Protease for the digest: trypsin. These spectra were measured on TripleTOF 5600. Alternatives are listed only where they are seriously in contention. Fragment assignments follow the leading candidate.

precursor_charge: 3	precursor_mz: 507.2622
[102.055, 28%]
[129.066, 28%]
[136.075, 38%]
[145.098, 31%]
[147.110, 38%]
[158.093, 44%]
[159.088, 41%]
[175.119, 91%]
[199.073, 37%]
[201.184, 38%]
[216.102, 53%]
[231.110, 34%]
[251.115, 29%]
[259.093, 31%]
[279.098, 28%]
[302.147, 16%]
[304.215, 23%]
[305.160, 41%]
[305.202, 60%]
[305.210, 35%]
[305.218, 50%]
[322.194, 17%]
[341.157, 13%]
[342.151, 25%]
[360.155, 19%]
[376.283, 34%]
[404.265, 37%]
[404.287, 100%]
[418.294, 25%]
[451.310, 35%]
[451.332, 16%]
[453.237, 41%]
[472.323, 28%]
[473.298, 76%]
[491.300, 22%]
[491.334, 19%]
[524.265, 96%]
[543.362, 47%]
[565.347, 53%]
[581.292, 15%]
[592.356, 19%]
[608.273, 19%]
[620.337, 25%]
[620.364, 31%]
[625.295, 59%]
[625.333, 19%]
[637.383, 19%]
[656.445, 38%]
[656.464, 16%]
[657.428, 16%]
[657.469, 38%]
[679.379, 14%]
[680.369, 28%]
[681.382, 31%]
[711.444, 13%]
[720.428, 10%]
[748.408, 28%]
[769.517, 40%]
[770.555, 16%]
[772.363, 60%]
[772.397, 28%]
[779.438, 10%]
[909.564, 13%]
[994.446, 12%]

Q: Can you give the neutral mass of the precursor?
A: The value is 1518.765 Da, the product of (m/z − 1.00728) and 3.

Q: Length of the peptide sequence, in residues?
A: Peptide length = 10 residues.

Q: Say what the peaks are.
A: 175.119 y1 +R, 322.194 y2 +F, 453.237 y3 +M, 524.265 y4 +A, 625.295 y5 +T, 772.397 y6 +F, 404.287 b1 +[iTRAQ8plex]-V, 491.300 b2 +S, 620.364 b3 +E, 748.408 b4 +Q, 158.093 y1-NH3, 305.160 y2-NH3, 608.273 y5-NH3, 473.298 b2-H2O, 376.283 a1, 592.356 a3, 720.428 a4, 102.055 immonium E, 305.218 tag ion

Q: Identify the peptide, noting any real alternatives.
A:
  [iTRAQ8plex]-VSEQFTAMFR, 99%

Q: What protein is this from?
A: Tubulin beta chain (Ahy_B06g079820, A0A444YG88), residues 389 to 398; number of other genes with the same peptide: 8.

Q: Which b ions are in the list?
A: b1, b2, b3 and b4.